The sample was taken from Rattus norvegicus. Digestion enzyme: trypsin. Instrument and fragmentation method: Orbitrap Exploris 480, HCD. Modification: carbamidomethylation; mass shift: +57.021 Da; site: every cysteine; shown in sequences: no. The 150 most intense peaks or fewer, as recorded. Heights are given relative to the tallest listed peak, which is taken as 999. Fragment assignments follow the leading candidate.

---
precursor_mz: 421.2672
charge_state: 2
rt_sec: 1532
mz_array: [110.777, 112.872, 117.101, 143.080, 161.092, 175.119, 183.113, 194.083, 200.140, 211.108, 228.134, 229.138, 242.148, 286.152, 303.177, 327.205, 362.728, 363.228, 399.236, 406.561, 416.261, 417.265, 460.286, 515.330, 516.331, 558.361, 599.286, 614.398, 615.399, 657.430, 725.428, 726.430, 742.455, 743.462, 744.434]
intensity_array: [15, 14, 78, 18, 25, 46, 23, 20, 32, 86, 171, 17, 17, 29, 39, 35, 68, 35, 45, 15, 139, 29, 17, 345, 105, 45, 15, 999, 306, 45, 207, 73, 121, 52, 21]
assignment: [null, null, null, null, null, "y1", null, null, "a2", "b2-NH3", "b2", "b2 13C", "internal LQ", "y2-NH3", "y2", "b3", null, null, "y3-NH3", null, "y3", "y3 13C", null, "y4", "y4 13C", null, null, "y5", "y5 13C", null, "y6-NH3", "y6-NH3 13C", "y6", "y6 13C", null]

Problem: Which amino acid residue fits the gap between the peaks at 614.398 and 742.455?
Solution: Measured gap 128.057 versus residue mass 128.059: a match to glutamine (Q).

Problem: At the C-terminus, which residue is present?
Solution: The residue is arginine (R).

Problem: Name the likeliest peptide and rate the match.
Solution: VQVVLQR
Match confidence: confident

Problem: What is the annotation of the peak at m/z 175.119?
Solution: m/z 175.119 = y1; the last residue (R), charge 1+.

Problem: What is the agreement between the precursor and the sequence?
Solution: Using the theoretical m/z of 421.2663, one obtains an error of +2.0 ppm.